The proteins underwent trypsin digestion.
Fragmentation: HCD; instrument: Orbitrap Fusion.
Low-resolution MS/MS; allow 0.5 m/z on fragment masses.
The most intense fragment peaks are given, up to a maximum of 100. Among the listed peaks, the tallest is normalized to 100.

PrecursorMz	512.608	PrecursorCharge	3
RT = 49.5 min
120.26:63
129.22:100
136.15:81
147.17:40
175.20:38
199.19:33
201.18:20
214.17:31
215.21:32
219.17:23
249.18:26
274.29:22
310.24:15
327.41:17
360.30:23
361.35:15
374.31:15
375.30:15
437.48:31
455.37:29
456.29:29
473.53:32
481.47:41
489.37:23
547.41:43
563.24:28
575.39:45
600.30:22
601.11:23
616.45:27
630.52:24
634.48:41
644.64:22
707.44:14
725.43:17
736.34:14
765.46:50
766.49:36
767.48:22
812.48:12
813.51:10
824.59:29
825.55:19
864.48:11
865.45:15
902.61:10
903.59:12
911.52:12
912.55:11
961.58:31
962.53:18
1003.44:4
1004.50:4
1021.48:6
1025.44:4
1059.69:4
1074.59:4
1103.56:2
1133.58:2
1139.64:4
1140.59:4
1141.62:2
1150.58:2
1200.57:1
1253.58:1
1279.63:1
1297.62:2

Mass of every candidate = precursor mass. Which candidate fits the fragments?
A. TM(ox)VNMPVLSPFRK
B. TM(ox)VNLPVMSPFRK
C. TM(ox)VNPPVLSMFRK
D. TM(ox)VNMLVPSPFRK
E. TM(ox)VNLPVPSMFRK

TM(ox)VNLPVMSPFRK, listed as B.

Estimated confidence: 0.99
What each peak is: 129.22 = y1-H2O | 120.26 = imm F | 765.46 = y6 | 575.39 = b5 | 547.41 = y4 | 481.47 = y8++ | 634.48 = y5 | 147.17 = y1 | 961.58 = y8 | 616.45 = y5-H2O | 249.18 = b2 | 274.29 = y4++ | 644.64 = y11++ | 962.53 = y8 iso1 | 374.31 = y6-H2O++ | 864.48 = y7 | 902.61 = b8 | 1074.59 = y9